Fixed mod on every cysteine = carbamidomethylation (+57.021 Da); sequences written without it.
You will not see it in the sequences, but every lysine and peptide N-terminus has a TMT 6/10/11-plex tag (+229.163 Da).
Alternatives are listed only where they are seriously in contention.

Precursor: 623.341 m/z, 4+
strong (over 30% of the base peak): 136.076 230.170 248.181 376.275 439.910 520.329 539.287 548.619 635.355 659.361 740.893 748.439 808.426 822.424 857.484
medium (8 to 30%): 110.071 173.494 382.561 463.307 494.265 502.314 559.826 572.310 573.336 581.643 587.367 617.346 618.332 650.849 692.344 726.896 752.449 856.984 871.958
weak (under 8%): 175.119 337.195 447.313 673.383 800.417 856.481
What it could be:
  TRADKDGDYYVIN[Deamidated]GSK - high
PTMs: deamidation on N13
Bond coverage: 10 of 15
Measured neutral mass: 2489.335 Da
Order taken from the database: T1-D4, K5-D6, G7-D8
Interpreted peaks: y1 +K (376.275); y2 +S (463.307); y3 +G (520.329); y4 +N[Deamidated] (635.355); y5 +I (748.439); b4 (673.383); b4++ (337.195); b6++ +KD (573.336); b6+++ (382.561); b8++ +GD (659.361); b8+++ (439.910); b9++ +Y (740.893); b9+++ (494.265); b10++ +Y (822.424); b10+++ (548.619); b11++ +V (871.958); b11+++ (581.643); y3-H2O (502.314); y4-H2O (617.346); y4-NH3 (618.332); b8-NH3++ (650.849); internal-YYVI (539.287); immonium Y (136.076); tag ion (230.170)

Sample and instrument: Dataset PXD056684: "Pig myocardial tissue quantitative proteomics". Biological source: Sus scrofa domesticus. Sample details: strain: Large White; material: myocardial tissue. enzyme=trypsin. Instrument = Orbitrap Fusion; fragmentation = HCD.